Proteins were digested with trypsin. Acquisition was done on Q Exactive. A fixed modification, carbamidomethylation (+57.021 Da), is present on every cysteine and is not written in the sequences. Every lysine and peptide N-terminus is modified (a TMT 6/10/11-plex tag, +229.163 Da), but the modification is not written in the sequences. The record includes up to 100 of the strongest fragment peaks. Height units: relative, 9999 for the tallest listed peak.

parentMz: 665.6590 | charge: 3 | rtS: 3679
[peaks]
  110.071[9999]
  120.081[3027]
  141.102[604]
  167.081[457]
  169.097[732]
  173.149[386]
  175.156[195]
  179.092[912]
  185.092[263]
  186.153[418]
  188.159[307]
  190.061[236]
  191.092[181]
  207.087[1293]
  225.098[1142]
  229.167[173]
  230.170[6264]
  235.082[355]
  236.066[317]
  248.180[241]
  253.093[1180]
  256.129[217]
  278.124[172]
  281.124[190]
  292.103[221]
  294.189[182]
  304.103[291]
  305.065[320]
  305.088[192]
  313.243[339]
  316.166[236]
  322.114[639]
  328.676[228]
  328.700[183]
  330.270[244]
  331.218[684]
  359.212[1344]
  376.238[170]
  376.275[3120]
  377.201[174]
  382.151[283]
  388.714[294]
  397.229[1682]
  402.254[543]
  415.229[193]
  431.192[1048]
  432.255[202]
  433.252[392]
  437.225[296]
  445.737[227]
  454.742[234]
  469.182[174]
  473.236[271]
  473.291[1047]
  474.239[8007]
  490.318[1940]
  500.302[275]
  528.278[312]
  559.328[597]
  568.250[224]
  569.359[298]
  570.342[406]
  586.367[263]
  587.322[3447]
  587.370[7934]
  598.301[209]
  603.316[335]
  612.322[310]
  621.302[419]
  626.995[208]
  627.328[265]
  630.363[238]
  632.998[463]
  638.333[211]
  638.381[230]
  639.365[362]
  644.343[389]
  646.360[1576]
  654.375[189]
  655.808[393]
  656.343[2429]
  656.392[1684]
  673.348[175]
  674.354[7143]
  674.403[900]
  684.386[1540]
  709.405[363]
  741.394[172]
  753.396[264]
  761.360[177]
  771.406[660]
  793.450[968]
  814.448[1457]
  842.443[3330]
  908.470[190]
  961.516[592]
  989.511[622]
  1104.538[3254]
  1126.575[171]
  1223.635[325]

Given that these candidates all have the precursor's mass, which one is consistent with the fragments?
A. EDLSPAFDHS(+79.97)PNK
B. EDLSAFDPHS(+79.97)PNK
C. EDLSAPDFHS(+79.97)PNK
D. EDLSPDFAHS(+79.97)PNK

Result: A, EDLSPAFDHS(+79.97)PNK. Number of matched b and y ions: 14 for A, 11 for B, 12 for C and 12 for D.

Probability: 0.99
Fragment annotation: immonium H 110.071, b2 474.239, y3 587.370, b4 674.354, tag ion 230.170, b3 587.322, b6 842.443, b8 1104.538, y1 376.275, immonium F 120.081, b4-H2O 656.343, y2 490.318, y4-H3PO4 656.392, y5-H3PO4^2+ 397.229, a4 646.360, a6 814.448, b1 359.212, DH internal 253.093, DH-CO internal 225.098, PAFD internal 431.192, y2-NH3 473.291, y5-H3PO4 793.450, PA internal 169.097, a1 331.218, b5 771.406, b7 989.511, PA-CO internal 141.102, a3 559.328, a7 961.516, p-H3PO4^3+ 632.998, SP-H2O internal 167.081, b9^2+ 621.302, y3-NH3 570.342, b10-H3PO4^2+ 655.808, y9-H3PO4 1223.635, HS(+79.97) internal 305.065, y7-H3PO4^2+ 528.278, y9-H3PO4^2+ 612.322, y3-H2O 569.359, b5-H2O 753.396, SP internal 185.092, PAF internal 316.166, y6-H3PO4^2+ 454.742, PAFDH internal 568.250, SPA internal 256.129, y6-H3PO4 908.470, y4-H3PO4^2+ 328.700, y3^2+ 294.189, y11^2+ 761.360, y8-H3PO4 1126.575